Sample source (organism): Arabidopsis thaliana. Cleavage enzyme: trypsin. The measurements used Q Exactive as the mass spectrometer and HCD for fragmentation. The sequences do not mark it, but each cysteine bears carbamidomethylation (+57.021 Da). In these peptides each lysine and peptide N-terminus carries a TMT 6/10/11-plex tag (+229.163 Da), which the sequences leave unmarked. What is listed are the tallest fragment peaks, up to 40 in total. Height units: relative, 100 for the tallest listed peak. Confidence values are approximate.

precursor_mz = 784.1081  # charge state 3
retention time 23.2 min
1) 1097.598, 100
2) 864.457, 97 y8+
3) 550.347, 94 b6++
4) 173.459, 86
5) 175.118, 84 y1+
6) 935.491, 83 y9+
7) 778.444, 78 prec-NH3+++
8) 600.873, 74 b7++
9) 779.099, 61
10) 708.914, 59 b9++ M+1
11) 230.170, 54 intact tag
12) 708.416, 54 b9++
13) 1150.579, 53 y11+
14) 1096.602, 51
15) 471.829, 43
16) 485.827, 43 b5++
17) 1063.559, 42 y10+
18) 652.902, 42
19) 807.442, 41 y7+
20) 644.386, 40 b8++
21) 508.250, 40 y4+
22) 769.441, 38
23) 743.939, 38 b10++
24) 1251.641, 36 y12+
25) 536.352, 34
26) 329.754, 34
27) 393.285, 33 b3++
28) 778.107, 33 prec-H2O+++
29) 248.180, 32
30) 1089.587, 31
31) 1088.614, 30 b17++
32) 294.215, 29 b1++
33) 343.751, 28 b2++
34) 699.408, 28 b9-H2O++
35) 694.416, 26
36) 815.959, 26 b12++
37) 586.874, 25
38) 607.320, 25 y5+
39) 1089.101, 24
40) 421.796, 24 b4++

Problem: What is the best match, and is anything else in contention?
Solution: {"KVVGQETSQAGSLVAFDR": "confident, 99%"}

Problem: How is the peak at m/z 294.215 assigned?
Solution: The identity of the m/z 294.215 peak is b1++: the first residue (K), charge 2+.